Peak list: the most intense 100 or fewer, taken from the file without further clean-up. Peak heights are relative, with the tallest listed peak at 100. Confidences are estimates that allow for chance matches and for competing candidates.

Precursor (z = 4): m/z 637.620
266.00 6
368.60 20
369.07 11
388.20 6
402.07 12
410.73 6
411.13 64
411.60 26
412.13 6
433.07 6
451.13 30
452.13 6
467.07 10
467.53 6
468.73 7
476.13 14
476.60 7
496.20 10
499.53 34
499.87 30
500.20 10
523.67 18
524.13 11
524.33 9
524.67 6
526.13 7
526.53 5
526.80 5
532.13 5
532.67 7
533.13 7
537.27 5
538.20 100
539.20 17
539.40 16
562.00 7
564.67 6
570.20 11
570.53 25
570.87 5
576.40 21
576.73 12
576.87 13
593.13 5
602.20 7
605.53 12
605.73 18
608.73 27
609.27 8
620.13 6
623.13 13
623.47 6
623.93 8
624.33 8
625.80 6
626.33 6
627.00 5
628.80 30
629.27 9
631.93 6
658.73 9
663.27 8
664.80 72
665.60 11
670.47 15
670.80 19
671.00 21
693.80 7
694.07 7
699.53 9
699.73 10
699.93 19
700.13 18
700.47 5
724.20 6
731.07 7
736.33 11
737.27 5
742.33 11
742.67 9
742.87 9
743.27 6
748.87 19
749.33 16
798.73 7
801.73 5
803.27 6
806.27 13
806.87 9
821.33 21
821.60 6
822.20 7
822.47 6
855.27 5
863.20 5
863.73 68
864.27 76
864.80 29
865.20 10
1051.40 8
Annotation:
y5++ 411.13
y1 451.13
y1 iso1 452.13
b2 476.13
b7-H2O++ 523.67
y7++ 526.13
b7++ 532.67
y2 538.20
y2 iso1 539.20
b3 623.13
b4 736.33
b4 iso1 737.27
y8++ 742.33
b8++ 748.87
b9++ 806.27
y5 821.33
b10++ 863.73
y7 1051.40
Possible identities:
  (tmtpro)-NGFIQSLK(tmtpro)DDPSVSK(tmtpro)	0.99
Molecular formula: C95[13C]21H190N22[15N]6O34 | Calculated monoisotopic mass: 2546.4526 Da | Matched intensity: 30% | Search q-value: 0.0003 | Species: Staphylococcus aureus | Order taken from the database: N1-G2, Q5-L7, P11-V13

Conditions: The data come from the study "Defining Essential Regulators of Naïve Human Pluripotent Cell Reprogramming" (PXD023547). Origin (species): Homo sapiens. Conditions of this sample: material: pluripotent stem cell chromatin; extract: anti-PCGF3+5 chromatin immunoprecipitation (RIME). Enzyme used for proteolysis: trypsin. The mass spectrometer used was Orbitrap Fusion Lumos, with CID as the fragmentation method. Low-resolution MS/MS; allow 0.5 m/z on fragment masses.